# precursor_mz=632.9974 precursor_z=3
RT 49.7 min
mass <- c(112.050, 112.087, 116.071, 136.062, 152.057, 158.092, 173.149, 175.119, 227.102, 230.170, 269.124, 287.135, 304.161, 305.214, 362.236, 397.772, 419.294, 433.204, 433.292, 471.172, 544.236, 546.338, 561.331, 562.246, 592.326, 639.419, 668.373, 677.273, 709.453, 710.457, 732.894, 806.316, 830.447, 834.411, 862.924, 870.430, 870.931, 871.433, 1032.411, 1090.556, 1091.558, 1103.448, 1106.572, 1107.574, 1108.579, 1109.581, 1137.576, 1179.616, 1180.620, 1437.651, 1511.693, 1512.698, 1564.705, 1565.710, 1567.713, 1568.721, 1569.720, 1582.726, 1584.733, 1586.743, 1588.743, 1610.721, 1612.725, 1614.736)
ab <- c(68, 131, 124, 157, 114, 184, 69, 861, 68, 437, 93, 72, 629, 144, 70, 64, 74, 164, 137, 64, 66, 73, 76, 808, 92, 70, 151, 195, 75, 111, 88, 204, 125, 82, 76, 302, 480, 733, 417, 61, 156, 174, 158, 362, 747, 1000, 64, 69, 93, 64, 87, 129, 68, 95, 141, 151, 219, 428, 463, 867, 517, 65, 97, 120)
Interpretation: [+304.2071]-GK[+304.2071]APEEDEEER, probability 99%
PTMs: a TMTpro tag on the N-terminus and a TMTpro tag on K2 | Chemical formula: C67[13C]14H131N17[15N]4O30 | Calculated monoisotopic mass: 1895.9722 Da | Precursor mass error: -1.0 ppm | Cleavages seen: 9 of 10 | Organism: Homo sapiens | Observed mass: 1895.970 Da | Residues whose order the peaks leave open: P4-E5
Ions assigned:
175.119 y1
304.161 y2
433.204 y3
562.246 y4
677.273 y5
806.316 y6
1032.411 y8
1103.448 y9
362.236 b1
397.772 b2++
433.292 b3++
546.338 b5++
668.373 b7++
732.894 b8++
158.092 y1-NH3
287.135 y2-NH3
544.236 y4-H2O
471.172 int. PEED
112.087 imm R-NH3
305.214 whole tag

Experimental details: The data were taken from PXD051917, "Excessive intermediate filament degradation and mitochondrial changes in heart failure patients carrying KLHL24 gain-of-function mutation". organism=Homo sapiens. The protease here was trypsin. The instrument in this experiment was Orbitrap Exploris 480; ions were fragmented by HCD.